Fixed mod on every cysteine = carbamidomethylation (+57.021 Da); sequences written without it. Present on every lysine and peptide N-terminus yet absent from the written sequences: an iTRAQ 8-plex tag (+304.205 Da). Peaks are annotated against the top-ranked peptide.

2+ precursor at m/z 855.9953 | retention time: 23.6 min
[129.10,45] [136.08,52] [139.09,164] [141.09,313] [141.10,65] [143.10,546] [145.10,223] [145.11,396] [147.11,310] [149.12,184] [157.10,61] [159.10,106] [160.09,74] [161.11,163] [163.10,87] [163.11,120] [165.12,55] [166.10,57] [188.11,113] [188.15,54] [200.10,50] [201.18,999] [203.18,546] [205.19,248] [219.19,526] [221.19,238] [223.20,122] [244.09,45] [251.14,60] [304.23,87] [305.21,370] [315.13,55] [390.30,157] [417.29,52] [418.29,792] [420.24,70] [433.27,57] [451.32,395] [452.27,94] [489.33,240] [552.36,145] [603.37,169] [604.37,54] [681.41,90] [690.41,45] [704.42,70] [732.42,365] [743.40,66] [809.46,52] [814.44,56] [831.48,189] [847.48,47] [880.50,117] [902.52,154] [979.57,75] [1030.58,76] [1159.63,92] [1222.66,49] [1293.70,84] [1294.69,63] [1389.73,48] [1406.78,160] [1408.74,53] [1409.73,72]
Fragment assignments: 451.32 = y(1), 552.36 = y(2), 681.41 = y(3), 809.46 = y(4), 880.50 = y(5), 979.57 = y(6), 1222.66 = y(8), 1293.70 = y(9), 418.29 = b(1), 489.33 = b(2), 603.37 = b(3), 732.42 = b(4), 831.48 = b(5), 902.52 = b(6), 1030.58 = b(7), 1159.63 = b(8), 390.30 = a(1), 704.42 = a(4), 847.48 = precursor-NH3(2+), 315.13 = internal-ANE, 305.21 = tag ion
Rank 1: IANEVAQETK
Assignment confidence: almost certain, 99%
Formula: C60[13C]14H127N19[15N]2O24; Intensity explained: 35%; From protein: Lipoprotein (MAE_62440, B0JL67); Species: Microcystis aeruginosa

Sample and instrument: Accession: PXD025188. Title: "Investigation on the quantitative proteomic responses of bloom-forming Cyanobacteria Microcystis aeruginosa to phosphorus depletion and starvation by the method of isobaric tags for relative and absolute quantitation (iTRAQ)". The sample was sourced from Microcystis aeruginosa. Sample details: strain: FACHB-905; material: cells; medium: BG-11 with varied phosphorus; time: 7 days; mixed conditions: phosphorus 5.4 mg/L (2 replicates), 0.054 mg/L (3 replicates), 0 mg/L (3 replicates); fraction: SCX fraction 7. For digestion, trypsin was used. Setup: Q Exactive HF, HCD.